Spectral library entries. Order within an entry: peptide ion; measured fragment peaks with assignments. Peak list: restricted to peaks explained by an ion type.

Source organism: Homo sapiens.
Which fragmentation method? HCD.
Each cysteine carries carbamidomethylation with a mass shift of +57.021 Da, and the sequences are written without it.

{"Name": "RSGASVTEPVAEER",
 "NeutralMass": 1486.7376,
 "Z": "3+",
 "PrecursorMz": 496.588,
 "masses": [158.0930, 159.0774, 169.1340, 175.1196, 197.1290, 203.1032, 213.0875, 231.0981, 304.1622, 321.1722, 330.1773, 350.6854, 372.1992, 397.2078, 431.2372, 433.2039, 441.2218, 459.2324, 487.2197, 504.2426, 530.3053, 558.3015, 603.3109, 641.3378, 659.3492, 683.3429, 700.3640, 760.3972, 770.3798, 788.3912, 811.4014],
 "heights": [4, 3, 39, 18, 15, 4, 8, 7, 43, 10, 5, 32, 12, 4, 7, 11, 19, 58, 4, 76, 32, 40, 31, 51, 18, 4, 100, 15, 3, 26, 3],
 "annotation": ["y1-NH3", "internal-AS", "internal-PV-CO", "y1", "internal-PV", "internal-TE-CO", "internal-TE-H2O", "internal-TE", "y2", "b7-H2O++", "b7++", "y6++", "b4", "internal-EPVA", "a5", "y3", "b5-H2O", "b5", "y4-NH3", "y4", "a6", "b6", "y5", "b7-H2O", "b7", "y6-NH3", "y6", "a8", "b8-H2O", "b8", "y7-H2O"]}
Confidence: very high, 99%

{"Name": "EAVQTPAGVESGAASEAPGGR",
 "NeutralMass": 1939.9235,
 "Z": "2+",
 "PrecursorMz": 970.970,
 "masses": [171.1124, 175.1185, 201.0866, 212.1018, 228.1344, 230.1119, 282.1426, 300.1538, 386.2132, 428.2122, 457.2504, 511.2493, 529.2621, 586.2911, 673.3239, 706.8403, 744.3627, 757.3598, 812.3864, 872.4205, 959.4490, 1088.4896, 1187.5602, 1244.5776, 1412.6719, 1513.7244],
 "heights": [8, 7, 12, 9, 12, 10, 8, 7, 39, 11, 19, 22, 17, 6, 16, 33, 8, 9, 8, 12, 18, 27, 7, 19, 100, 17],
 "annotation": ["internal-AV", "y1", "b2", "internal-PGG", "internal-VQ", "internal-QT", "b3-H2O", "b3", "y4", "b4", "y5", "b5-H2O", "b5", "y6", "y7", "y16++", "y8", "y17++", "y18-H2O++", "y10", "y11", "y12", "y13", "y14", "y16", "y17"]}
Confidence: very high, 99%

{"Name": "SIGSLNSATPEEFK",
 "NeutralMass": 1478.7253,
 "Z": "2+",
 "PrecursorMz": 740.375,
 "masses": [129.1034, 147.1136, 173.1295, 201.1244, 227.1041, 240.1355, 258.1461, 294.1836, 327.1674, 345.1787, 356.1463, 374.1673, 423.2262, 440.2533, 631.3113, 649.3228, 750.3688, 821.4050, 908.4390, 1005.4556, 1022.4819, 1135.5624, 1222.6018, 1261.6033, 1262.5974, 1279.6226],
 "heights": [6, 11, 100, 41, 4, 13, 20, 20, 24, 18, 11, 4, 4, 13, 10, 96, 32, 30, 61, 12, 76, 24, 9, 4, 12, 57],
 "annotation": ["y1-H2O", "y1", "a2", "b2", "internal-PE", "b3-H2O", "b3", "y2", "b4-H2O", "b4", "internal-PEE", "internal-NSAT", "y3", "b5-H2O", "y5-H2O", "y5", "y6", "y7", "y8", "y9-NH3", "y9", "y10", "y11", "y12-H2O", "y12-NH3", "y12"]}
Confidence: very high, 99%

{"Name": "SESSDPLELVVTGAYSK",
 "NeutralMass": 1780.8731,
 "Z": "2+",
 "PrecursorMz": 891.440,
 "masses": [183.1483, 189.0864, 211.1426, 217.0809, 234.1437, 272.0858, 286.1023, 290.0967, 304.1133, 340.1854, 373.1334, 397.2072, 453.2699, 455.2121, 488.1623, 506.1711, 525.2678, 626.3129, 638.8572, 651.4020, 698.3036, 725.3799, 824.4482, 845.3503, 937.5283, 1066.5686, 1179.6501, 1276.7112, 1391.7286, 1478.7632, 1565.8163],
 "heights": [16, 37, 13, 68, 13, 15, 5, 14, 21, 28, 11, 18, 19, 5, 23, 13, 27, 54, 11, 6, 5, 69, 49, 5, 49, 43, 16, 100, 13, 9, 9],
 "annotation": ["internal-PL-CO", "a2", "internal-PL", "b2", "y2", "internal-SSD-H2O", "b3-H2O", "internal-SSD", "b3", "internal-PLE", "b4-H2O", "y3", "internal-PLEL", "internal-DPLE", "b5-H2O", "b5", "y5", "y6", "y12++", "internal-PLELVV", "b7-H2O", "y7", "y8", "b8", "y9", "y10", "y11", "y12", "y13", "y14", "y15"]}
Confidence: very high, 99%